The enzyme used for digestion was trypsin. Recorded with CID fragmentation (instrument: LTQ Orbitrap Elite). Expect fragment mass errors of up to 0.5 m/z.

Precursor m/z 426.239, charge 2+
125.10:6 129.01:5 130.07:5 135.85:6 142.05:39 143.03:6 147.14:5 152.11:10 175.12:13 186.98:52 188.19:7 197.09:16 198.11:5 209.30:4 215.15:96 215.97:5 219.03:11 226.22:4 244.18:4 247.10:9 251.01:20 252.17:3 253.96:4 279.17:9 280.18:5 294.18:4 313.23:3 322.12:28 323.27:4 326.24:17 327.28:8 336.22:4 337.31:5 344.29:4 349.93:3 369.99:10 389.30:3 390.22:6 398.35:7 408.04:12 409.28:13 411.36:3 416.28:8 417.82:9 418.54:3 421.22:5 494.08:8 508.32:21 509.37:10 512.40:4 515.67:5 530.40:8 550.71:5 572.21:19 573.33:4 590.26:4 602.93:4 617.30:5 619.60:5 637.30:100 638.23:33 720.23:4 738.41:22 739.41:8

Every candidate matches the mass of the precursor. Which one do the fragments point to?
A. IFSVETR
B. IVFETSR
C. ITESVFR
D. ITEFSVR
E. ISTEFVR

Candidate C. Matched b and y ions by option: 4 for A, 5 for B, 10 for C, 7 for D and 6 for E.

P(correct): 99%
Fragment ions: 175.12 y1; 322.12 y2; 421.22 y3; 508.32 y4; 637.30 y5; 738.41 y6; 369.99 y6++; 215.15 b2; 344.29 b3; 530.40 b5; 197.09 b2-H2O; 326.24 b3-H2O; 186.98 a2; 638.23 y5 13C; 739.41 y6 13C